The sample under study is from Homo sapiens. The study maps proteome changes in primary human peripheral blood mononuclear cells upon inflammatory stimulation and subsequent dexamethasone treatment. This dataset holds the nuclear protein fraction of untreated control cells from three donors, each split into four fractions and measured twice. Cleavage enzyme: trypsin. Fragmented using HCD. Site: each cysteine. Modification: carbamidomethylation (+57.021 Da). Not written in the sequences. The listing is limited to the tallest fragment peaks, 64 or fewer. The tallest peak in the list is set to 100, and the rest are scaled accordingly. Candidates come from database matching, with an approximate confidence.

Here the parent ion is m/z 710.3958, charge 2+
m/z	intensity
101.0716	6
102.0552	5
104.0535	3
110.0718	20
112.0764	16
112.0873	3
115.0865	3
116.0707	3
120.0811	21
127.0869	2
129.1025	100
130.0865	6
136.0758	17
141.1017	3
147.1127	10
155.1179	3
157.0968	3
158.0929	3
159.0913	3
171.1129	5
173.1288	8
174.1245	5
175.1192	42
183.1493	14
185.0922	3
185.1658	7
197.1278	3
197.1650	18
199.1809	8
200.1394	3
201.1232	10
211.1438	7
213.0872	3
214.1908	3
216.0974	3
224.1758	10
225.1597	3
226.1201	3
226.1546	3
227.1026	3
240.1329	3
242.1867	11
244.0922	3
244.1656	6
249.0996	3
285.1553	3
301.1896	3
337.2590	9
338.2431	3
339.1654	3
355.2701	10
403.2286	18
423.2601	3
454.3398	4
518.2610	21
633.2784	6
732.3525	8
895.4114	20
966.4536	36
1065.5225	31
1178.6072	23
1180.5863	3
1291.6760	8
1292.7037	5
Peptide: KLIVAYVDDLDR
Chance of being right: 99%
Also possible: none in contention
PTMs: none | Molecular formula: C64H106N16O20 | Theoretical neutral mass: 1418.7769 Da | Precursor error: +0.1 ppm | Species: Homo sapiens | Measured neutral mass: 1418.777 Da
Identified fragments: 175.1192 is y1, 966.4536 is y8, 1065.5225 is y9, 1178.6072 is y10, 518.2610 is y4, 895.4114 is y7, 403.2286 is y3, 136.0758 is immonium Y, 242.1867 is b2, 355.2701 is b3, 224.1758 is b2-H2O, 337.2590 is b3-H2O, 732.3525 is y6, 633.2784 is y5, 171.1129 is int. VA, 454.3398 is b4, 225.1597 is b2-NH3, 158.0929 is y1-NH3, 338.2431 is b3-NH3, 112.0873 is immonium R-NH3, 214.1908 is a2